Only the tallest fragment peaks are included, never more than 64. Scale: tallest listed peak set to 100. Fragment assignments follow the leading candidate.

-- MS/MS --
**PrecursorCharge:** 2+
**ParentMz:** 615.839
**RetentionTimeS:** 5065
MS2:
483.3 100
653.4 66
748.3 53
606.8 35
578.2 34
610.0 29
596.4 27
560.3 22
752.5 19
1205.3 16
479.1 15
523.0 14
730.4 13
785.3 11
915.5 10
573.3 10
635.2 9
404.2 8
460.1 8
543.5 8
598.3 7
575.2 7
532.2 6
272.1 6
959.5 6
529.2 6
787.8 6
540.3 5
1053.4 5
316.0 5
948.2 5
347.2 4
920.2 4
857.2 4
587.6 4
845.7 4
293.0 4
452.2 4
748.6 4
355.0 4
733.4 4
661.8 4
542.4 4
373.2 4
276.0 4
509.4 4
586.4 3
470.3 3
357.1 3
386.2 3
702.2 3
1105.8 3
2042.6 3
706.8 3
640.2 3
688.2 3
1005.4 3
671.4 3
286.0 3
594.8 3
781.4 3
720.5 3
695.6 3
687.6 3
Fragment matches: 272.1 [y2] | 316.0 [b3] | 386.2 [y3] | 479.1 [b4] | 483.3 [y4] | 523.0 [y9 2+] | 560.3 [b5-H2O] | 578.2 [b5] | 596.4 [y5] | 606.8 [precursor-H2O 2+] | 635.2 [b6] | 653.4 [y6] | 720.5 [a7] | 730.4 [b7-H2O] | 748.3 [b7] | 752.5 [y7] | 845.7 [b8] | 915.5 [y8] | 959.5 [b9]
Putative IDs:
1. SVEYVGLPNPR	99%
Formula: C55H87N15O17
Calculated monoisotopic mass: 1229.6404 Da
Cleavages seen: 8 of 10
Organism: Desulfonema magnum
Order not fixed by the main ion series: S1-V2, P10-R11

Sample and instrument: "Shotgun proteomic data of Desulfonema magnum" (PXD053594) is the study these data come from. The sample comes from Desulfonema magnum str. Montpellier. Conditions of this sample: material: cells; medium: malate; extract: whole-cell lysate, in-solution tryptic digest (shotgun). The digest was prepared with trypsin. Instrument | Bruker Daltonics amaZon series. Low-resolution MS/MS; allow 0.5 m/z on fragment masses.